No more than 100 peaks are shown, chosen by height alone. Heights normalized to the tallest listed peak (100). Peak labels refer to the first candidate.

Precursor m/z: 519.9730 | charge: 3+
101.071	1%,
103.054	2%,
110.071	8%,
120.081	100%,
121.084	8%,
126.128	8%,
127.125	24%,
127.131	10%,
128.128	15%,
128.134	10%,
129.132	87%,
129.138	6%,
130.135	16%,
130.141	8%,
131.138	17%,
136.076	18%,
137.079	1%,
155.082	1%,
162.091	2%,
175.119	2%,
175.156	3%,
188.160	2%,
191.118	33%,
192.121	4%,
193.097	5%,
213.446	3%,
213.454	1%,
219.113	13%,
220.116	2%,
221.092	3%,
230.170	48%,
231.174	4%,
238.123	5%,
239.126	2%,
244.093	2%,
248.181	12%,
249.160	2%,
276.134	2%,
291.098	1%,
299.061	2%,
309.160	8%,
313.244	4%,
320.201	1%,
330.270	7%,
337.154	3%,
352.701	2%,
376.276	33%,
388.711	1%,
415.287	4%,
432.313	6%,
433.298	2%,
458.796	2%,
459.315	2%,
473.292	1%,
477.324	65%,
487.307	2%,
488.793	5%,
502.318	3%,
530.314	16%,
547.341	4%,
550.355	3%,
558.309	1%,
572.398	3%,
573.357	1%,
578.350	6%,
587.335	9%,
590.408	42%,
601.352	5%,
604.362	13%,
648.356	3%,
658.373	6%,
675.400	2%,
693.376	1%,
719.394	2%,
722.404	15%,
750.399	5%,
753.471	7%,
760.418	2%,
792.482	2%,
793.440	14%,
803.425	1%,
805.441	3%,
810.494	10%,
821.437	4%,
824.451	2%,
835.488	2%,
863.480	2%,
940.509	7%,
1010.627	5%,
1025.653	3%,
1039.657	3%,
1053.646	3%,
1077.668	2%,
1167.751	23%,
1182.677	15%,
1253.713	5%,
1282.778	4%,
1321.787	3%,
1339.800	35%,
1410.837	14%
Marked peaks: 376.28 y1 +K(tmt) | 477.32 y2 +T | 590.41 y3 +L | 753.47 y4 +Y | 810.49 y5 +G | 1167.75 y6 +K(tmt) | 1282.78 y7 +D | 1339.80 y8 +G | 1410.84 y9 +A | 219.11 b2 +FA | 276.13 b3 +G | 805.44 b6 +DK(tmt)G | 459.32 y2-H2O | 572.40 y3-H2O | 792.48 y5-H2O | 1321.79 y8-H2O | 191.12 a2 | 193.10 internal GY-CO | 221.09 internal GY | 244.09 internal AGD | 415.29 internal K(tmt)G | 473.29 internal DK(tmt) | 530.31 internal GDK(tmt) | 578.35 internal K(tmt)GY | 587.34 internal GDK(tmt)G | 601.35 internal AGDK(tmt) | 693.38 internal DK(tmt)GY | 120.08 imm F | 136.08 imm Y | 230.17 tag ion | 126.13 reporter ion | 127.13 reporter ion | 127.13 reporter ion | 128.13 reporter ion | 128.13 reporter ion | 129.13 reporter ion | 129.14 reporter ion | 130.14 reporter ion | 130.14 reporter ion | 131.14 reporter ion | 121.08 imm F isotope | 137.08 imm Y isotope | 192.12 a2 isotope | 220.12 b2 isotope | 231.17 tag ion isotope
Suggested sequence: FAGDK(tmt)GYLTK(tmt), probability 99%
Chemical formula: C67[13C]8H118N14[15N]2O19; Mass error: +0.2 ppm; Explained intensity: 77%; Organism: Homo sapiens; Measured neutral mass: 1556.897 Da; Order taken from the database: none

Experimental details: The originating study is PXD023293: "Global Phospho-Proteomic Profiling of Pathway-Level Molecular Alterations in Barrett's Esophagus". Sample species: Homo sapiens. Peptides were generated by digestion with trypsin. Instrument used: Q Exactive HF-X. Processing: isotope clusters collapsed and converted to charge 1; other peaks left as measured.